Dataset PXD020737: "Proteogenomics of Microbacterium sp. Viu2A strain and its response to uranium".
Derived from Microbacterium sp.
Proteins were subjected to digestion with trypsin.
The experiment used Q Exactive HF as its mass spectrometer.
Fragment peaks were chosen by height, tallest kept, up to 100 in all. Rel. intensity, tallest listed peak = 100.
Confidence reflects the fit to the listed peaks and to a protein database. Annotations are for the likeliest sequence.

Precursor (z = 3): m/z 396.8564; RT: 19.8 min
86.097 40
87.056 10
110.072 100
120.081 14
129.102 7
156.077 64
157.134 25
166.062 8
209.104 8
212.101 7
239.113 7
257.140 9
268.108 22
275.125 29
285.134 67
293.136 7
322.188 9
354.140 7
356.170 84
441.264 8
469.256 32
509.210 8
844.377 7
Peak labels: {"y1+ +H": 156.077, "y2+ +H": 293.136, "y4+ +DT": 509.210, "b2+ +FH": 285.134, "b3+ +A": 356.170, "b4+ +L": 469.256, "y2-H2O+": 275.125, "a2+": 257.140, "a4+": 441.264, "internal-HA": 209.104, "internal-PN": 212.101, "internal-TH": 239.113, "internal-HAL": 322.188, "internal-DTH": 354.140, "imm. L/I": 86.097, "imm. N": 87.056, "imm. H": 110.072, "imm. F": 120.081}
Best candidate: FHALPNDTHH (99%)
Mods: none
Monoisotopic mass: 1187.5472 Da
Precursor mass error: +0.1 ppm
Share of listed intensity explained: 88%